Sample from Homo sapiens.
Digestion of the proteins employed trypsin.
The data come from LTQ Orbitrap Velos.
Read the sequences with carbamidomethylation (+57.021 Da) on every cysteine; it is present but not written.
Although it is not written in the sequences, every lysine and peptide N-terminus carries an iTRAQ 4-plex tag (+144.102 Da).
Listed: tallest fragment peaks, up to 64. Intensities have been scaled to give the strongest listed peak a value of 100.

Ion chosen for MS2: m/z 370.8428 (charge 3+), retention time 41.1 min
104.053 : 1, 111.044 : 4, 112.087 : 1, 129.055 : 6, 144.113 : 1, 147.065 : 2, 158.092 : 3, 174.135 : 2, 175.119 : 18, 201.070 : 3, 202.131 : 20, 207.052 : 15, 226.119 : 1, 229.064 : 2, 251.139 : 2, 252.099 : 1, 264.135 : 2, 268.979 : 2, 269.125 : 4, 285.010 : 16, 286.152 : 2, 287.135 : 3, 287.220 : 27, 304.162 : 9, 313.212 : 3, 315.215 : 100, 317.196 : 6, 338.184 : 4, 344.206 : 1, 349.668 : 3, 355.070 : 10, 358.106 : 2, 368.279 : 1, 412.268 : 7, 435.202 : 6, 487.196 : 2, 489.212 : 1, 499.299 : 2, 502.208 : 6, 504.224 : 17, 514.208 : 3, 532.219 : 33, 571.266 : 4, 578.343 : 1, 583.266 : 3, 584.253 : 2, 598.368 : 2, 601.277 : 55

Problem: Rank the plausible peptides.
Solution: GLPPS(+79.97)MER, 0.99

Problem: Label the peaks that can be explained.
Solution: 104.053 = immonium M | 112.087 = immonium R-NH3 | 158.092 = y1-NH3 | 174.135 = a1 | 175.119 = y1 | 202.131 = b1 | 286.152 = y2-H2O | 287.135 = y2-NH3 | 287.220 = a2 | 304.162 = y2 | 315.215 = b2 | 338.184 = precursor-H3PO4(3+) | 349.668 = y6-H3PO4(2+) | 412.268 = b3 | 435.202 = y3 | 504.224 = y4-H3PO4 | 578.343 = b5-H3PO4 | 601.277 = y5-H3PO4

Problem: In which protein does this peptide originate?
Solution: RNA-binding motif protein, X chromosome (RBMX, P38159), residues 348 to 355.